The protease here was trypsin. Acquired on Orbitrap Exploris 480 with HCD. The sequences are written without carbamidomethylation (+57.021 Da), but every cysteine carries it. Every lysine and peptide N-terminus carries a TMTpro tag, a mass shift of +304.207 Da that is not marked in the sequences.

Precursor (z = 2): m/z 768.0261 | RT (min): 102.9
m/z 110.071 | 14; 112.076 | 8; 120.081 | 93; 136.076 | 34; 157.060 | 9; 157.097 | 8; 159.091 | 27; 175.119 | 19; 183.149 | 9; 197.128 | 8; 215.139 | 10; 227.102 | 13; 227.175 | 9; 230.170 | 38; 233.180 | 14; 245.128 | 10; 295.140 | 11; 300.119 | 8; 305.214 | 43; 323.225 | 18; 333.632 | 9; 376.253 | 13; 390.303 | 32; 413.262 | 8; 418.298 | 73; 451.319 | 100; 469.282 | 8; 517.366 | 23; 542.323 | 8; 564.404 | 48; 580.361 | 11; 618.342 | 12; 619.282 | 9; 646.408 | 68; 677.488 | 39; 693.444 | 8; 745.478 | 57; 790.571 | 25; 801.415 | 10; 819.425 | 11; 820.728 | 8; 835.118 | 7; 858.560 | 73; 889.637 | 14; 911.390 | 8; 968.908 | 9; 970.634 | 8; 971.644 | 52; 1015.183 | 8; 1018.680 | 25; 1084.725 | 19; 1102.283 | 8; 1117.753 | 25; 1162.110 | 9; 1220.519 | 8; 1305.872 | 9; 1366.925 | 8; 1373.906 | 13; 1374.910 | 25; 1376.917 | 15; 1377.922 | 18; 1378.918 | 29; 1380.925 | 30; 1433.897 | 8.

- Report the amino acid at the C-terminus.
  The residue is lysine (K).

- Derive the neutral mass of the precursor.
  Subtract 1.00728 from the m/z and multiply the result by 2: 1534.038 Da.

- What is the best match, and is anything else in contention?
  1. IVEVLLIK	99%

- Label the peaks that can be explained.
  451.319  y1
564.404  y2
677.488  y3
790.571  y4
889.637  y5
1018.680  y6
1117.753  y7
418.298  b1
517.366  b2
646.408  b3
745.478  b4
858.560  b5
971.644  b6
1084.725  b7
390.303  a1
227.175  int. LL
305.214  intact tag

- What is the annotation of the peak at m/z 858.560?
  The peak at m/z 858.560 belongs to b5, i.e. the first 5 residues (IVEVL), charge 1+.

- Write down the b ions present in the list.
  b1, b2, b3, b4, b5, b6 and b7.

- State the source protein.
  RNA binding motif protein, X-linked-like-1 (RBMXL1, Q96E39), residues 34 to 41.

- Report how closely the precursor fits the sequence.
  Theoretical m/z = 768.0250, thus error = +1.4 ppm.